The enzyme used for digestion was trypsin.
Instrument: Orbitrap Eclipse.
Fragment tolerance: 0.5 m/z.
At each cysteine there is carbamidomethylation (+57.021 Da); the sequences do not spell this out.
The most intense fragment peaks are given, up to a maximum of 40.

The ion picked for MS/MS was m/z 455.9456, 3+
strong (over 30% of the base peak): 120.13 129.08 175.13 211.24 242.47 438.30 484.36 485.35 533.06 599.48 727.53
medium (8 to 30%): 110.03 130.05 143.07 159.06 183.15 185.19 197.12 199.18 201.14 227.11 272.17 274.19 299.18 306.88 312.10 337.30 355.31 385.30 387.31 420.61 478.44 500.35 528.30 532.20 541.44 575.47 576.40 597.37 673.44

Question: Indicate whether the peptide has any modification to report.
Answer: No.

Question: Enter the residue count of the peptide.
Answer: It has 12 residues.

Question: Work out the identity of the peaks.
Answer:
175.13,y1 +R
274.19,y2 +V
387.31,y3 +L
484.36,y4 +P
599.48,y5 +D
727.53,y6 +K
541.44,y9++ +QLL
385.30,a4
485.35,y4 13C

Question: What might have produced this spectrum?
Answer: NGLQLLKDPLVR
Estimated confidence: 99%